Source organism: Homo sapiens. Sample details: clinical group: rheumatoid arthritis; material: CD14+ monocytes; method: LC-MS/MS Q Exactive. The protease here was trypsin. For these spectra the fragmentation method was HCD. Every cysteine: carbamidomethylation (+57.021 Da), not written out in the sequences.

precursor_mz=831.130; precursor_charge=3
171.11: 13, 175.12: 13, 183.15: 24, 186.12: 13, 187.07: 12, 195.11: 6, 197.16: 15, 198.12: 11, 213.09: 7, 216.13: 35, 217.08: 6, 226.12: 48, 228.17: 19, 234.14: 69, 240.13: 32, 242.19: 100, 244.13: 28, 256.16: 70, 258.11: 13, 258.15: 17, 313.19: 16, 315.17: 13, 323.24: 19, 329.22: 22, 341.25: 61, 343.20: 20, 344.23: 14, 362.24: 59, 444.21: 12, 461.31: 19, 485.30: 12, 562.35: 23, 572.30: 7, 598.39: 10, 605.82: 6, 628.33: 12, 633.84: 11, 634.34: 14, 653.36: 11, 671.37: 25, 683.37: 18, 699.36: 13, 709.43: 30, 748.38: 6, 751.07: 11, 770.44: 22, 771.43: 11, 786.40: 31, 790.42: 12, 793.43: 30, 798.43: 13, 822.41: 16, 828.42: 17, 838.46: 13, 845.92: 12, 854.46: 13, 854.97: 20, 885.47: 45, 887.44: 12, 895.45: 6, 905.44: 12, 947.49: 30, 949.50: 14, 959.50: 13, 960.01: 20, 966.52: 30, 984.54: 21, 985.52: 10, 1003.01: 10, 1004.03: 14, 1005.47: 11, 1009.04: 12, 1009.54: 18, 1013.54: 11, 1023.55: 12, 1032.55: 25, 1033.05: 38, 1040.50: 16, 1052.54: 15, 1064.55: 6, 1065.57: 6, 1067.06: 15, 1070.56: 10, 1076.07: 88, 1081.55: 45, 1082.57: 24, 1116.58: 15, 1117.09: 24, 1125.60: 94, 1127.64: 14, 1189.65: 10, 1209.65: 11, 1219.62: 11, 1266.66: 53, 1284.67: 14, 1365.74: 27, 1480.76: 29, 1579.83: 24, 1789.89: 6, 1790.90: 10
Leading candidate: IKVSGLGEKVDVGKDQEFTVKSK
Match confidence: confident
PTMs: none | Elemental formula: C110H187N29O36 | Monoisotopic mass: 2490.3694 Da | Intensity explained: 63% | Bonds covered: 20 of 22 | Species: Homo sapiens | Residues the ladder does not order: G7-E8, S22-K23
Peaks accounted for: internal GL 171.11 | internal GK 186.12 | internal GE 187.07 | y2-H2O 216.13 | internal KV 228.17 | y2 234.14 | internal EK-H2O 240.13 | b2 242.19 | internal KD 244.13 | internal QE 258.11 | internal EK 258.15 | internal GEK 315.17 | b3-H2O 323.24 | internal TVK 329.22 | b3 341.25 | internal KVD 343.20 | y3-H2O 344.23 | y3 362.24 | y4 461.31 | b5 485.30 | y5 562.35 | b6 598.39 | y11²⁺ 633.84 | y11²⁺ 13C 634.34 | y12²⁺ 683.37 | y6 709.43 | y14²⁺ 790.42 | y22³⁺ 793.43 | y7 838.46 | y15²⁺ 854.46 | y17²⁺ 947.49 | y8-NH3 949.50 | y8 966.52 | y18²⁺ 1004.03 | y19-H2O²⁺ 1023.55 | y19²⁺ 1032.55 | y19²⁺ 13C 1033.05 | b20²⁺ 1065.57 | y20-H2O²⁺ 1067.06 | y20²⁺ 1076.07 | y9 1081.55 | y21-H2O²⁺ 1116.58 | y21-NH3²⁺ 1117.09 | y21²⁺ 1125.60 | y22²⁺ 1189.65 | y10 1209.65 | y11 1266.66 | y12 1365.74 | y13 1480.76 | y14 1579.83